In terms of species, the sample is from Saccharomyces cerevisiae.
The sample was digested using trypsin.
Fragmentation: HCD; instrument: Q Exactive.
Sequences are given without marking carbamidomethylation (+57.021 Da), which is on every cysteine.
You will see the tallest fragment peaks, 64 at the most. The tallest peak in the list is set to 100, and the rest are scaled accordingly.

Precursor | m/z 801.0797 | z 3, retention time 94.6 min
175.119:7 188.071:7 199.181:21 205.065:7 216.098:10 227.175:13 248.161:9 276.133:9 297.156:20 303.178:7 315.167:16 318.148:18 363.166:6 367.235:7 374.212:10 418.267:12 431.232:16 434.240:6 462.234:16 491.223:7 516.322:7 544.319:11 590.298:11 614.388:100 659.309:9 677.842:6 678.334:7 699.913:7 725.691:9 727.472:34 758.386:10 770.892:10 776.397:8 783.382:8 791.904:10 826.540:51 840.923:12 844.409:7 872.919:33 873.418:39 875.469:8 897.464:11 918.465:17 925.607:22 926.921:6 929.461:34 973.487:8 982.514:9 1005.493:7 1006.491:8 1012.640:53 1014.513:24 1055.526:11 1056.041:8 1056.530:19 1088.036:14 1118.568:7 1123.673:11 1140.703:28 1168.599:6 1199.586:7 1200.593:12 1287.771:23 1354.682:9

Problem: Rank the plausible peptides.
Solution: IIM[Oxidation]GLLGM[Oxidation]SVGELHGSLTQEQR
Probability correct: 0.99
Other candidates: nothing close

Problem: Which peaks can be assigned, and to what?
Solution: 175.119 is y1, 199.181 is a2, 227.175 is b2, 303.178 is y2, 318.148 is int(IM[Oxidation]G), 367.235 is b4-CH4SO, 374.212 is b3, 431.232 is b4, 516.322 is a5, 544.319 is b5, 677.842 is y12^2, 725.691 is y20^3, 770.892 is b15^2, 840.923 is y16-CH4SO^2, 844.409 is y15^2, 872.919 is y16^2, 873.418 is y16^2 iso1, 897.464 is y17-CH4SO^2, 918.465 is y8, 929.461 is y17^2, 982.514 is y19-CH4SO^2, 1014.513 is y19^2, 1055.526 is y9, 1088.036 is y20^2, 1168.599 is y10, 1354.682 is y12